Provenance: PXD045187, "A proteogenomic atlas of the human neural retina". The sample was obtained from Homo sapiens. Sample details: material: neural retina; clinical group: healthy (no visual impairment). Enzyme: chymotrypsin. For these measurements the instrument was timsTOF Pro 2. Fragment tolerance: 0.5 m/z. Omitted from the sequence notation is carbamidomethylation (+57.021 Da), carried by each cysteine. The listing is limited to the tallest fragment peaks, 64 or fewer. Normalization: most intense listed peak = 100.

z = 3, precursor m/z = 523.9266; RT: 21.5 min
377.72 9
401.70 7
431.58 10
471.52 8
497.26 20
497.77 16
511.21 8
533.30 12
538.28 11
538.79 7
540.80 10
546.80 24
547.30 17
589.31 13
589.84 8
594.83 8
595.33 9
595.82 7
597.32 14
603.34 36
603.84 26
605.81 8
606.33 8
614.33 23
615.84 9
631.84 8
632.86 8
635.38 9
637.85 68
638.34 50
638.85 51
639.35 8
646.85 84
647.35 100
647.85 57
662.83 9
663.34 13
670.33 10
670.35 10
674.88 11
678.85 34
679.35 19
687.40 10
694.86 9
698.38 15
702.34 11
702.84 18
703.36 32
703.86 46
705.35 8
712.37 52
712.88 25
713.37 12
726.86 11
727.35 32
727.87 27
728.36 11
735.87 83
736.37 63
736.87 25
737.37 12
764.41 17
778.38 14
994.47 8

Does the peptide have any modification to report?
No, none.

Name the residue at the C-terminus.
Glutamine [Q].

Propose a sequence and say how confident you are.
VNEEDHLRVISMQ - 99%

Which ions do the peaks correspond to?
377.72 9 unassigned
401.70 7 unassigned
431.58 10 unassigned
471.52 8 unassigned
497.26 20 b8^2
497.77 16 unassigned
511.21 8 unassigned
533.30 12 unassigned
538.28 11 unassigned
538.79 7 unassigned
540.80 10 unassigned
546.80 24 b9^2
547.30 17 unassigned
589.31 13 unassigned
589.84 8 unassigned
594.83 8 unassigned
595.33 9 unassigned
595.82 7 unassigned
597.32 14 unassigned
603.34 36 b10^2
603.84 26 unassigned
605.81 8 unassigned
606.33 8 unassigned
614.33 23 y10^2
615.84 9 unassigned
631.84 8 unassigned
632.86 8 unassigned
635.38 9 unassigned
637.85 68 unassigned
638.34 50 unassigned
638.85 51 unassigned
639.35 8 unassigned
646.85 84 b11^2
647.35 100 unassigned
647.85 57 unassigned
662.83 9 unassigned
663.34 13 unassigned
670.33 10 unassigned
670.35 10 unassigned
674.88 11 unassigned
678.85 34 y11^2
679.35 19 unassigned
687.40 10 unassigned
694.86 9 unassigned
698.38 15 unassigned
702.34 11 unassigned
702.84 18 unassigned
703.36 32 unassigned
703.86 46 unassigned
705.35 8 unassigned
712.37 52 b12^2
712.88 25 unassigned
713.37 12 unassigned
726.86 11 unassigned
727.35 32 unassigned
727.87 27 unassigned
728.36 11 unassigned
735.87 83 y12^2
736.37 63 unassigned
736.87 25 unassigned
737.37 12 unassigned
764.41 17 unassigned
778.38 14 unassigned
994.47 8 unassigned

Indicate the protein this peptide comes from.
Creatine kinase B-type (CKB, P12277), residues 229 to 241.

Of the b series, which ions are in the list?
b8, b9, b10, b11 and b12.

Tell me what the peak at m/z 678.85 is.
The peak at m/z 678.85 belongs to y11^2, i.e. the last 11 residues (EEDHLRVISMQ), charge 2+.